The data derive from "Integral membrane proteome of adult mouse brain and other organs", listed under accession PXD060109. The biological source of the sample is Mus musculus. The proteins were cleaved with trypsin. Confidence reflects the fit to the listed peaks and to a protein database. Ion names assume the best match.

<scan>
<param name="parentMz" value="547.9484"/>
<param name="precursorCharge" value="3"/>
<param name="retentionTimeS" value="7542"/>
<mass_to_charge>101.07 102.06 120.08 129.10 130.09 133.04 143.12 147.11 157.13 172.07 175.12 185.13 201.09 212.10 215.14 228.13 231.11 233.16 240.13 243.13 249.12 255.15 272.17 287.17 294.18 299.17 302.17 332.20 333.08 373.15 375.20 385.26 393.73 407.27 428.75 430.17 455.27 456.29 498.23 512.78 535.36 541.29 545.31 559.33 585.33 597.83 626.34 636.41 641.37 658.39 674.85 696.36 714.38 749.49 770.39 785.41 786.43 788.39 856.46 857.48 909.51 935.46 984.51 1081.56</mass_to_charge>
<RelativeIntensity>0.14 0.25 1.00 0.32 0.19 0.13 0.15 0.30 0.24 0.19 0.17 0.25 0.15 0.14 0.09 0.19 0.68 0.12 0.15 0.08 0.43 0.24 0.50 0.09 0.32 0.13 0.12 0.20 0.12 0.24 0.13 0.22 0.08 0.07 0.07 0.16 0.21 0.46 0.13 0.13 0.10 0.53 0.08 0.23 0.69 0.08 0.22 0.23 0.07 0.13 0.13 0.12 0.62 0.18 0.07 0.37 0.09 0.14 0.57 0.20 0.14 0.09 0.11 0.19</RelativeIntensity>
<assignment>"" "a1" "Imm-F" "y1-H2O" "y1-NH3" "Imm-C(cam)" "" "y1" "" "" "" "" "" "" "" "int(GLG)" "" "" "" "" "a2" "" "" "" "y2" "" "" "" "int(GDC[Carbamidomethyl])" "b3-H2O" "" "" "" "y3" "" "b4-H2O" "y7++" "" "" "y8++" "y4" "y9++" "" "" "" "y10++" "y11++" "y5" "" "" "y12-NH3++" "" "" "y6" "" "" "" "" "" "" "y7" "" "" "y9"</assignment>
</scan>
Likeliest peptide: EFNGLGDC[Carbamidomethyl]LTKIFK
Probability: 99%
Other contenders: none in contention
Chemical formula: C74H116N18O22S; Monoisotopic mass: 1640.8232 Da; Matched intensity: 41%; Bond coverage: 11 of 13; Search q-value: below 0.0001; Precursor neutral mass: 1640.823 Da; Residues whose order the peaks leave open: E1-N3
Likely also present: LAFLNVQAAEEALPR (3+, m/z 547.97): 175.12: y1, 185.13: b2, 272.17: y2, 332.20: b3, 385.26: y3, 456.29: y4, 559.33: b5, 585.33: y5, 658.39: b6, 714.38: y6, 785.41: y7, 857.48: b8, 984.51: y9